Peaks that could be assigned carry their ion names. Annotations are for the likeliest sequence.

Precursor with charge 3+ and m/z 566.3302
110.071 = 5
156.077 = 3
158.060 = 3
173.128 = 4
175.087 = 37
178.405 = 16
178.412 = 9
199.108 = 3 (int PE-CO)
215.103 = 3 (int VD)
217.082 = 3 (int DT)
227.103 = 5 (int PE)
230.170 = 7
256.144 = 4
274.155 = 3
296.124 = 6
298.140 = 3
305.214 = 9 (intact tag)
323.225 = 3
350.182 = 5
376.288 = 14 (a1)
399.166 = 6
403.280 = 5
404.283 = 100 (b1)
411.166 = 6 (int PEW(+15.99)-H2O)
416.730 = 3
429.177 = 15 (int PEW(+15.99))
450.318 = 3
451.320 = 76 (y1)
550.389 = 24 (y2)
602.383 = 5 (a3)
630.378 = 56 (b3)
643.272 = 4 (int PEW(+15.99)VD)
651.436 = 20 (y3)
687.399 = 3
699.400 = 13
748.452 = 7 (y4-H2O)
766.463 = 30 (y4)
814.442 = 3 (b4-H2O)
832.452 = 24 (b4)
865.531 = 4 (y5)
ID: (+304.21)-VPEW(+15.99)VDTVK(+304.21)
Confidence in the match: 90%
Modifications: a TMTpro tag on the N-terminus, oxidation on W4 and a TMTpro tag on K9
Molecular formula: C66[13C]14H127N13[15N]4O22
Error: -0.3 ppm
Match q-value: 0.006
Species: Homo sapiens

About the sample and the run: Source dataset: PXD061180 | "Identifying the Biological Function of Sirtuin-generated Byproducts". The material is from Homo sapiens. Sample details: strain: HCT116; material: cell lysate; extract: soluble fraction after 48-58 °C heat gradient; multiplexed treatments: water control, O-acetyl-ADP-ribose, ADP-ribose, nicotinamide, NAD, AMP (1 mM each). Digestion enzyme: trypsin. The spectra come from Orbitrap Fusion Lumos, and fragmentation was by HCD.